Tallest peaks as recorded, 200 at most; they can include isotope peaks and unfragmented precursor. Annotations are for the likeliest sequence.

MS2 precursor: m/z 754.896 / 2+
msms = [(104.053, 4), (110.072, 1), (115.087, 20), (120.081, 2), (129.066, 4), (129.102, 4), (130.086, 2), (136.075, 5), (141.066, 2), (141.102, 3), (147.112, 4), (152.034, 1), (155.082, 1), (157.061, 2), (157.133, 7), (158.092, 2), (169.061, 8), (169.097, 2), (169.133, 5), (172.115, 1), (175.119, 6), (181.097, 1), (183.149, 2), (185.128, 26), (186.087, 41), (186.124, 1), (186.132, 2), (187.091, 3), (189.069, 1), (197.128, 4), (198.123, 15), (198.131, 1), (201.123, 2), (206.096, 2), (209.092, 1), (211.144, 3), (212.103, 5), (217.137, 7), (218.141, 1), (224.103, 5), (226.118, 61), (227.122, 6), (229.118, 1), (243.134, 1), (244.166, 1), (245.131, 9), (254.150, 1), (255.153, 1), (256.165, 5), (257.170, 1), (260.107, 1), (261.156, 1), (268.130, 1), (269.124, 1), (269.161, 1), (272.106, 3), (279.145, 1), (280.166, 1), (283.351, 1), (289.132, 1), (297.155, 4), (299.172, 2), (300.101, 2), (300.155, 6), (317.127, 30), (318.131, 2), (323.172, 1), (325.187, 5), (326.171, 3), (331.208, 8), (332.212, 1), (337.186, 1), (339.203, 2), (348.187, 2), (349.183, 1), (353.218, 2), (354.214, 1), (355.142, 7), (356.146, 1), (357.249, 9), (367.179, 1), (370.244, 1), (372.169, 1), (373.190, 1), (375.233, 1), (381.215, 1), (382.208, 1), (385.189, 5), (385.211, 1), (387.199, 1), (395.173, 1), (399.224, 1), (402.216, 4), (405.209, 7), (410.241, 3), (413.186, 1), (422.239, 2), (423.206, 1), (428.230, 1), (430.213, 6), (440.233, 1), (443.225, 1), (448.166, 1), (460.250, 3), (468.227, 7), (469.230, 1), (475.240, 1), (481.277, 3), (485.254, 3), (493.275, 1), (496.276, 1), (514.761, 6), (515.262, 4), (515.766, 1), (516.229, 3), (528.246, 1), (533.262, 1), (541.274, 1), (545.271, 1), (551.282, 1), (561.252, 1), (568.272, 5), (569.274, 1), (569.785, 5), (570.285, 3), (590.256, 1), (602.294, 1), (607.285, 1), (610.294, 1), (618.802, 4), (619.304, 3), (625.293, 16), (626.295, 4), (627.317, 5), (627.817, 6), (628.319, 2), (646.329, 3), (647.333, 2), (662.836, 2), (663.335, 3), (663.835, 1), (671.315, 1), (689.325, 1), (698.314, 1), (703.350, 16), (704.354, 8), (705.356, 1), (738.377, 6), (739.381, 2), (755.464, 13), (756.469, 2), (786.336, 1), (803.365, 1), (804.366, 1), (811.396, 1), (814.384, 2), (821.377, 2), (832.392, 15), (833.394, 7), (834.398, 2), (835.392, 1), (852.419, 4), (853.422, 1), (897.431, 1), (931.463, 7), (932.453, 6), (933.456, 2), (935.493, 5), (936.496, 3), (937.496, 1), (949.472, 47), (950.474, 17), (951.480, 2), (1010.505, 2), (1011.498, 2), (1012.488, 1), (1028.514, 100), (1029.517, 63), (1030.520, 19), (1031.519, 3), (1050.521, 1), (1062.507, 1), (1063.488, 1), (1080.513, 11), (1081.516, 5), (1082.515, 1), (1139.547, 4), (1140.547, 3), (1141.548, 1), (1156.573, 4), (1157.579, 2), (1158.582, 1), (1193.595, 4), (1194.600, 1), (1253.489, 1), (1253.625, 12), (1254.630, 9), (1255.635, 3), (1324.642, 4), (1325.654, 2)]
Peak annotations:
m/z 175.12: y(1)
m/z 331.21: y(3)
m/z 460.25: y(4)
m/z 646.33: y(5)
m/z 703.35: y(6)
m/z 832.39: y(7)
m/z 931.46: y(8)
m/z 1028.51: y(9)
m/z 514.76: y(9)++
m/z 1156.57: y(10)
m/z 1253.63: y(11)
m/z 627.32: y(11)++
m/z 662.84: y(12)++
m/z 185.13: b(2)
m/z 256.17: b(3)
m/z 353.22: b(4)
m/z 481.28: b(5)
m/z 158.09: y(1)-NH3
m/z 443.23: y(4)-NH3
m/z 814.38: y(7)-H2O
m/z 1010.51: y(9)-H2O
m/z 1139.55: y(10)-NH3
m/z 569.79: y(10)-H2O++
m/z 618.80: y(11)-NH3++
m/z 157.13: a(2)
m/z 297.16: int APQ
m/z 323.17: int PQP
m/z 325.19: int QPV
m/z 326.17: int PVE
m/z 422.24: int PQPV
m/z 551.28: int PQPVE
m/z 569.27: int PVEGW
m/z 698.31: int PVEGWE
m/z 186.13: b(2) isotope
m/z 257.17: b(3) isotope
m/z 332.21: y(3) isotope
m/z 515.26: y(9)++ isotope
m/z 515.77: y(9)++ 2nd isotope
m/z 570.29: y(10)-H2O++ isotope
m/z 619.30: y(11)-NH3++ isotope
m/z 627.82: y(11)++ isotope
m/z 628.32: y(11)++ 2nd isotope
m/z 647.33: y(5) isotope
m/z 704.35: y(6) isotope
m/z 705.36: y(6) 2nd isotope
m/z 833.39: y(7) isotope
m/z 834.40: y(7) 2nd isotope
m/z 1029.52: y(9) isotope
m/z 1030.52: y(9) 2nd isotope
m/z 1031.52: y(9) 3rd isotope
m/z 1140.55: y(10)-NH3 isotope
m/z 1141.55: y(10)-NH3 2nd isotope
m/z 1157.58: y(10) isotope
m/z 1158.58: y(10) 2nd isotope
m/z 1254.63: y(11) isotope
m/z 1255.64: y(11) 2nd isotope
Putative IDs: {"LAAPQPVEGWEGVR": "99%"}
Mods: none | Matched intensity: 42% | Bond coverage: 11 of 13 | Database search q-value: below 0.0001 | From protein: Carboxylesterase 2b (ces2b, A0A8P4GEB0) | Protein's organism: Dicentrarchus labrax | Neutral mass: 1507.777 Da | Stretches of unproven order: L1-A2, G12-V13
Probably co-isolated: GQMLMPNIGYGSNK, 2+, precursor 755.36. Ions: y(1) 147.11, b(2) 186.09, y(2) 261.16, b(3) 317.13, y(3) 348.19, y(4) 405.21, b(4) 430.21, b(5) 561.25, y(5) 568.27, y(6) 625.29, y(7) 738.38, y(8) 852.42, y(9) 949.47, y(10) 1080.51, y(11) 1193.60, y(12) 1324.64

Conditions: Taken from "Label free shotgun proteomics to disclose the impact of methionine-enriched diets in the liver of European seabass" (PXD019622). The biological source of the sample is Dicentrarchus labrax. The sample was digested using trypsin. Source instrument: Q Exactive.